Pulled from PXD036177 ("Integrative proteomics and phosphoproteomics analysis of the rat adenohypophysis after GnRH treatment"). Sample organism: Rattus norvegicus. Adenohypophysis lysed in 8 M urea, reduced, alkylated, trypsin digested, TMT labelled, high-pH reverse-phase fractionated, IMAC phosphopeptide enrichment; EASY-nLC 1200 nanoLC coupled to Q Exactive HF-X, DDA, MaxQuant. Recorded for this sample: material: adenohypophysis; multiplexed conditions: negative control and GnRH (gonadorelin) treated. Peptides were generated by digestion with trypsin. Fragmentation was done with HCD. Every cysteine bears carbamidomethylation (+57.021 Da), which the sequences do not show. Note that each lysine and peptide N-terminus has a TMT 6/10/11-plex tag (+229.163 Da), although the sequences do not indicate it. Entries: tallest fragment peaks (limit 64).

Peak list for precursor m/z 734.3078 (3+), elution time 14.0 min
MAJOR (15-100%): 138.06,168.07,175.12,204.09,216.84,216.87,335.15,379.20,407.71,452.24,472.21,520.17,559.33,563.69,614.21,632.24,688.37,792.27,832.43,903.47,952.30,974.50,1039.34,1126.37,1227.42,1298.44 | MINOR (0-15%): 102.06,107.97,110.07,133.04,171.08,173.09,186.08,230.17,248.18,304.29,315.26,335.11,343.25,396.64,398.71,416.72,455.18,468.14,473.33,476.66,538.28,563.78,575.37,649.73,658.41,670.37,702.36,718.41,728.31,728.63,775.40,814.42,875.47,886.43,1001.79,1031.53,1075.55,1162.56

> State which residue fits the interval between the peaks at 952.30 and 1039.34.
That is a gap of 87.04, so it matches serine (S) (residue mass 87.03).

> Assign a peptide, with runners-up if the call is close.
* LSEESGAATSSCCCHCR, 99%

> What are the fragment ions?
102.06 Imm-E, 110.07 Imm-H, 133.04 Imm-C(cam), 173.09 internal AT, 175.12 y(1), 230.17 tag ion, 315.26 a(1), 335.15 y(2), 343.25 b(1), 396.64 y(5)(2+), 455.18 y(3)-NH3, 468.14 y(6)-NH3(2+), 472.21 y(3), 476.66 y(6)(2+), 520.17 y(7)(2+), 559.33 b(3), 563.69 y(8)(2+), 614.21 y(9)(2+), 632.24 y(4), 649.73 y(10)(2+), 670.37 b(4)-H2O, 688.37 b(4), 728.31 p-H2O(3+), 728.63 p-NH3(3+), 775.40 b(5), 792.27 y(5), 814.42 b(6)-H2O, 832.43 b(6), 875.47 a(7), 903.47 b(7), 952.30 y(6), 974.50 b(8), 1039.34 y(7), 1075.55 b(9), 1126.37 y(8), 1227.42 y(9), 1298.44 y(10)

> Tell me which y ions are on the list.
y1, y2, y3, y4, y5, y6, y7, y8, y9 and y10.

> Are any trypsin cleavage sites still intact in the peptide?
The peptide contains none.

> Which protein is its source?
Selenoprotein P (Selenop, P25236), residues 294 to 310.